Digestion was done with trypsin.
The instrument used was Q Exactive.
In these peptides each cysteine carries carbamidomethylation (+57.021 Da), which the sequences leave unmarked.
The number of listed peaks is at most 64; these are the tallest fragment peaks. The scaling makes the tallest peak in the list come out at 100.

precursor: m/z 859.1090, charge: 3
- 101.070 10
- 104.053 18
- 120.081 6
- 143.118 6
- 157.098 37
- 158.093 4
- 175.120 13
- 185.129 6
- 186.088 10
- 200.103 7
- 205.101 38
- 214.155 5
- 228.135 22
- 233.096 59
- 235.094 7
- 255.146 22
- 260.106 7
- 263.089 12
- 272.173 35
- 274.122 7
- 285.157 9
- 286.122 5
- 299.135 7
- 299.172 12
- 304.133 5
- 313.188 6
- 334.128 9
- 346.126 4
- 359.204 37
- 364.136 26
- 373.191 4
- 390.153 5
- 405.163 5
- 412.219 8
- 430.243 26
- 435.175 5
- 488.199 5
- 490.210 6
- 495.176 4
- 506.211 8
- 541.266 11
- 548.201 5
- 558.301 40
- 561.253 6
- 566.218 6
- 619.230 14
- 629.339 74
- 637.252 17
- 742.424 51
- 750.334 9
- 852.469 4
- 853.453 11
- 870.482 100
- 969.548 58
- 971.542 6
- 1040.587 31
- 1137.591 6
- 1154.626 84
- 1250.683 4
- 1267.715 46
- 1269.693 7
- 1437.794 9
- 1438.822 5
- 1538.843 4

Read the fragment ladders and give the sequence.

The precursor at m/z 859.1090 with charge 3+ has a neutral mass of 2574.305 Da.

y ions in order from the C-terminus, measured from water plus a proton (19.018):
y1 175.120: +156.102 = R
y2 272.173: +97.053 = P
y3 359.204: +87.031 = S
y4 430.243: +71.039 = A
y5 558.301: +128.058 = Q
y6 629.339: +71.038 = A
y7 742.424: +113.085 = L/I
y8 870.482: +128.058 = Q
y9 969.548: +99.066 = V
y10 1040.587: +71.039 = A
y11 1154.626: +114.039 = N
y12 1267.715: +113.089 = L/I
How far from the last y ion to MH+? 1307.60 = unidentified residues

b series, read from the N-terminus, starting from a proton (1.007):
b2 233.096: +232.089 = a gap that could be M + T
b3 364.136: +131.040 = M
b4 495.176: +131.040 = M
b5 566.218: +71.042 = A
b6 637.252: +71.034 = A
b7 750.334: +113.082 = L/I

Joining the ladders at b 750.334 and y 1267.715: 558.27 = unidentified residues

The steps fix [gap 232.089]MMAAL[gap 558.27]LNAVQLAQASPR, where a mass stands for residues that they leave open. Any L could be I.

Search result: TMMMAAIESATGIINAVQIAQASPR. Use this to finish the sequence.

Gap 232.089 -> TM (232.088)
Gap 558.27 -> ESATGI (558.265)
The peptide's calculated mass is 2574.297 Da.

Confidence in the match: near certain, 99%
Explained peaks: 101.070 = imm Q, 104.053 = imm M, 158.093 = y1-NH3, 175.120 = y1, 185.129 = AI internal, 186.088 = NA internal, 200.103 = AQ internal, 205.101 = a2, 228.135 = IN internal, 233.096 = b2, 235.094 = MM-CO internal, 255.146 = y2-NH3, 263.089 = MM internal, 272.173 = y2, 274.122 = MAA internal, 285.157 = NAV internal, 299.172 = INA internal, 313.188 = QIA internal, 334.128 = MMA internal, 346.126 = b3-H2O, 359.204 = y3, 364.136 = b3, 405.163 = MMAA internal, 430.243 = y4, 495.176 = b4, 548.201 = b5-H2O, 558.301 = y5, 566.218 = b5, 629.339 = y6, 637.252 = b6, 742.424 = y7, 750.334 = b7, 852.469 = y8-H2O, 853.453 = y8-NH3, 870.482 = y8, 969.548 = y9, 1040.587 = y10, 1137.591 = y11-NH3, 1154.626 = y11, 1250.683 = y12-NH3, 1267.715 = y12